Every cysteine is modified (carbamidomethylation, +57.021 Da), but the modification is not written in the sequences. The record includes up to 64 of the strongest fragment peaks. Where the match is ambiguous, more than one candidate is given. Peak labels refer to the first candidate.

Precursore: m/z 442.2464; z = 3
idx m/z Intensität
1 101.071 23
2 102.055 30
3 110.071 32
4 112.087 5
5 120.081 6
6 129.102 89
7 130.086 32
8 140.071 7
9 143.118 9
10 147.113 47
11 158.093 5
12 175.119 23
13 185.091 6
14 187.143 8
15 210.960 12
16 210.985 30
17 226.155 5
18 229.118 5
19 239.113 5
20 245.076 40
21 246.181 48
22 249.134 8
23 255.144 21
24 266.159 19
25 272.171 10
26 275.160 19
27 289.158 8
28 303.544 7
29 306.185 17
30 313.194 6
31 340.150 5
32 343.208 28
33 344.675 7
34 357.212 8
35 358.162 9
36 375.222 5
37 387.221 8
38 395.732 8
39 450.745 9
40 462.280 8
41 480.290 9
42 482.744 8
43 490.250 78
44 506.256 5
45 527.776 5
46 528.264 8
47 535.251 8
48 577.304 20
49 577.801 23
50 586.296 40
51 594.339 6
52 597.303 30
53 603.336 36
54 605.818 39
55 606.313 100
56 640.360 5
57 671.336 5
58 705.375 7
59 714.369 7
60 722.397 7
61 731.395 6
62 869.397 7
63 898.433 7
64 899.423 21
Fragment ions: [(147.113, "y1"), (246.181, "y2"), (375.222, "y3"), (490.250, "y4"), (603.336, "y5"), (731.395, "y6"), (266.159, "b2"), (480.290, "b4"), (594.339, "b5"), (722.397, "b6"), (129.102, "y1-H2O"), (130.086, "y1-NH3"), (357.212, "y3-H2O"), (714.369, "y6-NH3"), (249.134, "b2-NH3"), (462.280, "b4-H2O"), (577.304, "b5-NH3"), (289.158, "b5-NH3 2+"), (705.375, "b6-NH3"), (340.150, "int. IDE-H2O"), (358.162, "int. IDE"), (101.071, "immonium Q"), (102.055, "immonium E"), (110.071, "immonium H")]
Proposed sequence: KHTLNQIDEVK (prob. 99%)
Modified residues: none; Chemical formula: C57H97N17O19; Monoisotopic mass: 1323.7147 Da; Mass error: +2.0 ppm; Explained intensity: 47%; Cleavages seen: 8 of 10; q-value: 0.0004; Protein match: Alpha-2-HS-glycoprotein (AHSG, P02765); Protein positions: 57-67; Precursor neutral mass: 1323.717 Da; Specificity: one end was not made by the enzyme

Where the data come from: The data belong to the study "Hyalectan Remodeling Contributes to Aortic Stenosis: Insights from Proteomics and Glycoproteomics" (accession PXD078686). organism=Homo sapiens. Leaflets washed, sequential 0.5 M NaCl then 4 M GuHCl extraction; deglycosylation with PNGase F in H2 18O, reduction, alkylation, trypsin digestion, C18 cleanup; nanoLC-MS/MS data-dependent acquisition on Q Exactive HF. Conditions of this sample: material: aortic valve leaflet; extract: 4 M guanidine hydrochloride extract (core matrisome), deglycosylated. Enzymatic digestion was performed using trypsin. Measured on Q Exactive HF (HCD).